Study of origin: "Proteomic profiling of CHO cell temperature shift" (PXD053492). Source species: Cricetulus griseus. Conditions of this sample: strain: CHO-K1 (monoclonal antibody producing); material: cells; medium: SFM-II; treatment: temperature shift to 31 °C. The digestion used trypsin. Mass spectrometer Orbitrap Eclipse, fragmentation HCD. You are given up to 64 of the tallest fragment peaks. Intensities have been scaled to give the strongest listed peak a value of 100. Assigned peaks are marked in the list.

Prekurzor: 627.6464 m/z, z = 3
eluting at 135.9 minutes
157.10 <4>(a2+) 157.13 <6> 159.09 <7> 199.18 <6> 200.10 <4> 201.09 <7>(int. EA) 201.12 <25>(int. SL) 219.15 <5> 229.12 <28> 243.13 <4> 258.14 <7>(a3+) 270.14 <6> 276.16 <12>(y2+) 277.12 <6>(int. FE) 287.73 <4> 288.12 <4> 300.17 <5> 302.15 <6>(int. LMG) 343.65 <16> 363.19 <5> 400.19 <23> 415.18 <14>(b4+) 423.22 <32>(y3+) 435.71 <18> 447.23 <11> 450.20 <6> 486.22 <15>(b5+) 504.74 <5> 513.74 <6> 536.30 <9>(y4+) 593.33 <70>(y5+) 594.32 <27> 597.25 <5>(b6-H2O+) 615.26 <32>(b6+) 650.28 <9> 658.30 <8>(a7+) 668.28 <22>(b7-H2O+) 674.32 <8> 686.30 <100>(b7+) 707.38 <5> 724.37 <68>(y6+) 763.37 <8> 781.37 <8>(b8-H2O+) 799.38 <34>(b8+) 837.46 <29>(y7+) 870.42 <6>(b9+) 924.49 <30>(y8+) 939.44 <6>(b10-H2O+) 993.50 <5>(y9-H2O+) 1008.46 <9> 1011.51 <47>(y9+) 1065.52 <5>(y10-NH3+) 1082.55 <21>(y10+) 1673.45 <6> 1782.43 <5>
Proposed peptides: {"PSTEAEALASSLMGLFEK": 0.99}
Modifications: none
Elemental formula: C82H133N19O29S
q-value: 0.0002
Neutral mass: 1879.917 Da
Peptide ends: one end was not made by the enzyme